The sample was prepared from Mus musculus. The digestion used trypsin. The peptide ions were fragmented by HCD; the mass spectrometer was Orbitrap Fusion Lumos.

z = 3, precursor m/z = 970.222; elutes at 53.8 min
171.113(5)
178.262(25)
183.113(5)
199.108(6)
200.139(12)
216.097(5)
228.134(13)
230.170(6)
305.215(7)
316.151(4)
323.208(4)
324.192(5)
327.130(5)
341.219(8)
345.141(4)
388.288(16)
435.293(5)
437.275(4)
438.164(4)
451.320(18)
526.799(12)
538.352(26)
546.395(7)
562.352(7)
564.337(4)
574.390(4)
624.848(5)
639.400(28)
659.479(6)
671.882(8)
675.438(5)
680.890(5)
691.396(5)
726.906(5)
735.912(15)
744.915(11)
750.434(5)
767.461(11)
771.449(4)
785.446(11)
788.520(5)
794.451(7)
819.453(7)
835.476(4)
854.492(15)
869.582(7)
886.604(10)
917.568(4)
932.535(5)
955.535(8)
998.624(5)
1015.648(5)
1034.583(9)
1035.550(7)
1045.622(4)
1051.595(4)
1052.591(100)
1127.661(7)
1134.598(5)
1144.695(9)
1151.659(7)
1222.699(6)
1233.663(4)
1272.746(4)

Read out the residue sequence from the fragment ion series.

Precursor m/z = 970.222, charge = 3+, neutral mass = 2907.644 Da.

Starting from water plus a proton (19.018), the y series reads from the C-terminus:
y1 451.320: +432.302 = K(+304.21)
y2 538.352: +87.032 = S
y3 639.400: +101.048 = T
y4 767.461: +128.061 = Q
y5 854.492: +87.031 = S
y6 955.535: +101.043 = T
y7 1052.591: +97.056 = P
y8 1151.659: +99.068 = V
y9 1222.699: +71.040 = A
Beyond the last y ion, up to the whole peptide (MH+): 1685.95 = an unassigned stretch

Reading from the N-terminal end, the b series starts at a proton (1.007):
b2 228.134: +227.127 = a gap that fits A + R, or L/I + N, or Q + V (order open)
b3 341.219: +113.085 = L/I
b5 886.604: +545.385 = a gap that fits K(+304.21) + L/I (order open)
b6 1015.648: +129.044 = E
b7 1144.695: +129.047 = E
b8 1272.746: +128.051 = Q

Across the two ladders, b 1272.746 to the complement of y 1222.699: 414.21 = an unassigned stretch

These singly charged ions give only part of the sequence: [gap 227.127]L[gap 545.385]EEQ[gap 414.21]AVPTSQTSK(+304.21). Each L may be isoleucine.

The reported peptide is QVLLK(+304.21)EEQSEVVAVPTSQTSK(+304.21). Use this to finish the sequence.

QV weighs 227.127, for the gap of 227.127.
LK(+304.21) weighs 545.386, for the gap of 545.385.
SEVV weighs 414.211, for the gap of 414.21.
Calculated mass 2907.641 Da; observed 2907.644 Da.

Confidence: confident, 99%
Peak annotations: 171.11 is VA internal | 199.11 is PT internal | 200.14 is a2 | 216.10 is QS internal | 228.13 is b2 | 305.22 is intact tag | 316.15 is SEV internal | 323.21 is b3-18 | 324.19 is b3-17 | 327.13 is EQS-18 internal | 341.22 is b3 | 345.14 is EQS internal | 435.29 is b5-17^2 | 437.28 is b4-17 | 451.32 is y1 | 526.80 is y7^2 | 538.35 is y2 | 546.40 is LK(+304.21) internal | 562.35 is K(+304.21)E internal | 564.34 is b7-17^2 | 639.40 is y3 | 659.48 is LLK(+304.21) internal | 671.88 is b9-17^2 | 675.44 is LK(+304.21)E internal | 691.40 is K(+304.21)EE internal | 735.91 is b10-18^2 | 744.92 is b10^2 | 750.43 is y4-17 | 767.46 is y4 | 785.45 is b11-18^2 | 788.52 is LLK(+304.21)E internal | 794.45 is b11^2 | 819.45 is K(+304.21)EEQ internal | 835.48 is b12-17^2 | 854.49 is y5 | 869.58 is b5-17 | 886.60 is b5 | 955.54 is y6 | 998.62 is b6-17 | 1015.65 is b6 | 1034.58 is y7-18 | 1052.59 is y7 | 1127.66 is b7-17 | 1144.70 is b7 | 1151.66 is y8 | 1222.70 is y9 | 1272.75 is b8